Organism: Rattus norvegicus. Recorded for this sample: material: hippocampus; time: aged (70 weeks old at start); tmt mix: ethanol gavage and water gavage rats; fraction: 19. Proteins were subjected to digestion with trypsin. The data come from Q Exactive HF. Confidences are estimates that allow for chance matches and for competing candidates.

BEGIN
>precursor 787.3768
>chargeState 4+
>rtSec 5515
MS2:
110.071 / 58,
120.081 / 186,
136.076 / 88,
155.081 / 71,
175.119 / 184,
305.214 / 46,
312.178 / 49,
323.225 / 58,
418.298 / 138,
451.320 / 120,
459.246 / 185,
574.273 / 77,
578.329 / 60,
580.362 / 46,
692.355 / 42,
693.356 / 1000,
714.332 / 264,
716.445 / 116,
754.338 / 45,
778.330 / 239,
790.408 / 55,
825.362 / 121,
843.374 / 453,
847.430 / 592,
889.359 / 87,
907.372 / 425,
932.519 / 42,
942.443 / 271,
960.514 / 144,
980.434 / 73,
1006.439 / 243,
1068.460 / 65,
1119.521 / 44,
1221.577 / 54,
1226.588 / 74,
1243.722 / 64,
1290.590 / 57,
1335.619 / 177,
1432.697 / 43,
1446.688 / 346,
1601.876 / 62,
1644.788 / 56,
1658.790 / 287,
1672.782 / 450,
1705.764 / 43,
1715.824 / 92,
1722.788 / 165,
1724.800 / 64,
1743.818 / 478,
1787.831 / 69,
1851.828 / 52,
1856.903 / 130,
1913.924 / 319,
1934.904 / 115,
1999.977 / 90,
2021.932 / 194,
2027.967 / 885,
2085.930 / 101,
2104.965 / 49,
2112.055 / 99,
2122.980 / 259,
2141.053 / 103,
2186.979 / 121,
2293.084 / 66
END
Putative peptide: [+304.2071]-IC[+57.0215]DPGLTSFEPEALGNLVEGM[+15.9949]DFHR and a sodium ion in place of a proton (+21.982 Da), position not fixed by the fragments (good, 90%)
From protein: Calcium/calmodulin-dependent protein kinase type II subunit beta (Camk2b, P08413)
Protein positions: 436-460
Measured neutral mass: 3145.478 Da
Peaks accounted for:
  110.071 imm. H
  120.081 imm. F
  155.081 int PG
  175.119 y1
  305.214 cleaved tag
  312.178 y2
  418.298 b1
  459.246 y3
  574.273 y4
  578.329 b2
  693.356 b3
  714.332 y6-CH4SO
  778.330 y6
  790.408 b4
  843.374 y7-CH4SO
  847.430 b5
  889.359 y7-H2O
  907.372 y7
  932.519 a6
  942.443 y8-CH4SO
  960.514 b6
  1006.439 y8
  1119.521 y9
  1226.588 y11-CH4SO
  1290.590 y11
  1644.788 a12
  1658.790 y15-CH4SO
  1672.782 b12
  1705.764 y15-NH3
  1715.824 a13
  1722.788 y15
  1743.818 b13
  1787.831 y16-CH4SO
  1851.828 y16
  1856.903 b14
  1913.924 b15
  1934.904 y17-CH4SO
  1999.977 a16
  2021.932 y18-CH4SO
  2027.967 b16
  2085.930 y18
  2122.980 y19-CH4SO
  2141.053 b17
  2186.979 y19
  2293.084 y21-CH4SO